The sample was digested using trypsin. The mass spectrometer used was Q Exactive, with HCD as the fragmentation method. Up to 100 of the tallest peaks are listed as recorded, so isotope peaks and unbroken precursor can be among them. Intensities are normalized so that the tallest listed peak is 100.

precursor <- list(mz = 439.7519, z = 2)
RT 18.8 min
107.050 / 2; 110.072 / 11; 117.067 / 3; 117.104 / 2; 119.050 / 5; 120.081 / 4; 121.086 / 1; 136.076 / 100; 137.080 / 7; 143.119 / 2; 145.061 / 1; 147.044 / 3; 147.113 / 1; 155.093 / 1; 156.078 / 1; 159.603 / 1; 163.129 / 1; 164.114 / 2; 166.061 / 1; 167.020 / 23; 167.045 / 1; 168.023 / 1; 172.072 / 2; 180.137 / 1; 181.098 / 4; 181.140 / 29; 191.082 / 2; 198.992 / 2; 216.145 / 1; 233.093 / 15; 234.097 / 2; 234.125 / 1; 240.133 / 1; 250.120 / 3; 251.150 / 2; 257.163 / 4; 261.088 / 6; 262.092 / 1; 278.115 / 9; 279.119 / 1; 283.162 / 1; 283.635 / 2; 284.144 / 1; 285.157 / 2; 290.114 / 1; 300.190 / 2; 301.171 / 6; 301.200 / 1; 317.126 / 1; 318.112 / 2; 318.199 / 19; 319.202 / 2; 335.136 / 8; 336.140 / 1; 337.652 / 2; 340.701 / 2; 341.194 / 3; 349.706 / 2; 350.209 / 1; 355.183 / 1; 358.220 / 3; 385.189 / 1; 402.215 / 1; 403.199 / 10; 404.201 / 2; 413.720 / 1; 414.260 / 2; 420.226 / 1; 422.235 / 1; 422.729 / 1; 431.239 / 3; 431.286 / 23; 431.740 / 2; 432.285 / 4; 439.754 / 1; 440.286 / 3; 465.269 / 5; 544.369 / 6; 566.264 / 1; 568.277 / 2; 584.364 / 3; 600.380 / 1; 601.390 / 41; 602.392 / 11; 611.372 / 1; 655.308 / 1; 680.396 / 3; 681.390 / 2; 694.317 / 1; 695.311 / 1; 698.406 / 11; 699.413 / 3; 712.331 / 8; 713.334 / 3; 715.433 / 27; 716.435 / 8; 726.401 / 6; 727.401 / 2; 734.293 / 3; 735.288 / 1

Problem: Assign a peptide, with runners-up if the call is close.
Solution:
1) YNGLIHR(+6.02) (99%)

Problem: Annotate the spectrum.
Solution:
181.140 y1 +R(+6.02)
318.199 y2 +H
431.286 y3 +I
544.369 y4 +L
601.390 y5 +G
301.200 y5^2+
715.433 y6 +N
358.220 y6^2+
278.115 b2 +YN
335.136 b3 +G
163.129 y1-H2O
164.114 y1-NH3
300.190 y2-H2O
301.171 y2-NH3
414.260 y3-NH3
584.364 y5-NH3
698.406 y6-NH3
349.706 y6-NH3^2+
261.088 b2-NH3
317.126 b3-H2O
318.112 b3-NH3
250.120 a2
431.239 p-NH3^2+
439.754 p^2+
172.072 int(NG)
251.150 int(IH)
285.157 int(NGL)
110.072 H immonium
136.076 Y immonium
137.080 Y immonium iso1
262.092 b2-NH3 iso1
279.119 b2 iso1
319.202 y2 iso1
336.140 b3 iso1
350.209 y6-NH3^2+ iso1
431.740 p-NH3^2+ iso1
432.285 y3 iso1
602.392 y5 iso1
699.413 y6-NH3 iso1
716.435 y6 iso1